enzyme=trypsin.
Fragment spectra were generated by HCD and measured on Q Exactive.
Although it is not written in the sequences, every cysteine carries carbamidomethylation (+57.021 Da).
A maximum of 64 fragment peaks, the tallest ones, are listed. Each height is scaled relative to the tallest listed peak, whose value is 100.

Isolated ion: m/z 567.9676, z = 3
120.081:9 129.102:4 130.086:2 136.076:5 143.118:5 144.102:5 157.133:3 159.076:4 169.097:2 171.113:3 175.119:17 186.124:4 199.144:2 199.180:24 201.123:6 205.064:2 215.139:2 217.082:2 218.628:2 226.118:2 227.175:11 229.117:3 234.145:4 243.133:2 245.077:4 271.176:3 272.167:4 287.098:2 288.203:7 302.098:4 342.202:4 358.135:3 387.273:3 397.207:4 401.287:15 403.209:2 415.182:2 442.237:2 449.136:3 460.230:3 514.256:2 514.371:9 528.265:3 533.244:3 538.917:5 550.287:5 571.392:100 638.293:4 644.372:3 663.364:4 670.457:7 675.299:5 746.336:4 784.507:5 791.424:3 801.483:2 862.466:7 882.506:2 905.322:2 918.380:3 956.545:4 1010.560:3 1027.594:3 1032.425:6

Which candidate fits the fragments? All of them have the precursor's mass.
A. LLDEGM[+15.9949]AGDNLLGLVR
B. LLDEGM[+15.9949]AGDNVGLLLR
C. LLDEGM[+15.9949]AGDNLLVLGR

Option B.

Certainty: 0.99
Ions assigned: 571.39 is y5+, 199.18 is a2+, 175.12 is y1+, 401.29 is y3+, 227.18 is b2+, 514.37 is y4+, 288.20 is y2+, 670.46 is y6+, 201.12 is internal LD-CO, 1032.43 is b10+, 143.12 is internal GL-CO, 784.51 is y7+, 675.30 is b6+, 245.08 is internal DE, 342.20 is b3+, 956.55 is y9+, 302.10 is internal DEG, 746.34 is b7+, 449.14 is internal DEGM[+15.9949], 1010.56 is y10-NH3+, 358.14 is internal AGDN, 918.38 is b9+, 271.18 is y2-NH3+, 1027.59 is y10+, 528.27 is b5+, 229.12 is internal LD, 171.11 is internal GL, 217.08 is internal DE-CO, 205.06 is internal GM[+15.9949], 287.10 is internal GDN, 882.51 is y8-NH3+, 415.18 is internal LDEG